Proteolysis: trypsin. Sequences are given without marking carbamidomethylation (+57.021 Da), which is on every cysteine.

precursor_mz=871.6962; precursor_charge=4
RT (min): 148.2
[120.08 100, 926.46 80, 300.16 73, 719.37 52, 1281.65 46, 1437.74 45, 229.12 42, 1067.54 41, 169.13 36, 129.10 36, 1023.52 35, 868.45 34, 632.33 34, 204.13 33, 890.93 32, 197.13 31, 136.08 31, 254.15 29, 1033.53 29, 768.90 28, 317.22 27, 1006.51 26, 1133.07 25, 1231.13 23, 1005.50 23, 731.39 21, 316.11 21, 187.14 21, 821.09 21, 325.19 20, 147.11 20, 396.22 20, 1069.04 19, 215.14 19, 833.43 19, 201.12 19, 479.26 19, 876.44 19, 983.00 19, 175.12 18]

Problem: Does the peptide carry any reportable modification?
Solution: No, none to report.

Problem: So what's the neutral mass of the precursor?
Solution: Result 3482.756 Da; calc: (m/z − 1.00728) × 4.

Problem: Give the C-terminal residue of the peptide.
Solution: Lysine, K.

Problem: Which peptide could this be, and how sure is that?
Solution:
1) LDALTTGFGFPVGAATLADEVGVDVAQHVAEDLGK (confident)

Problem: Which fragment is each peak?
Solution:
  147.11 y1+
  204.13 y2+
  317.22 y3+
  632.33 y6+
  731.39 y7+
  868.45 y8+
  1067.54 y10+
  1281.65 y12+
  1437.74 y14+
  719.37 y14++
  768.90 y15++
  833.43 y16++
  890.93 y17++
  926.46 y18++
  983.00 y19++
  1033.53 y20++
  1069.04 y21++
  1133.07 y23++
  1231.13 y25++
  821.09 y25+++
  229.12 b2+
  300.16 b3+
  876.44 b9+
  1023.52 b10+
  129.10 y1-H2O+
  1005.50 b10-H2O+
  201.12 a2+
  169.13 PV-CO internal
  187.14 LT-CO internal
  197.13 PV internal
  215.14 LT internal
  254.15 PVG internal
  316.11 ADE internal
  325.19 PVGA internal
  396.22 PVGAA internal
  120.08 F immonium

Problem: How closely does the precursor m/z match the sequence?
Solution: A theoretical m/z of 871.6965 puts the error at -0.4 ppm.

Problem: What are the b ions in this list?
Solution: b2, b3, b9 and b10.

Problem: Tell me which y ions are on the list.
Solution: y1, y2, y3, y6, y7, y8, y10, y12, y14, y15, y16, y17, y18, y19, y20, y21, y23 and y25.

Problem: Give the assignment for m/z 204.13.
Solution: The peak at m/z 204.13 is y2+: the last 2 residues (GK), charge 1+.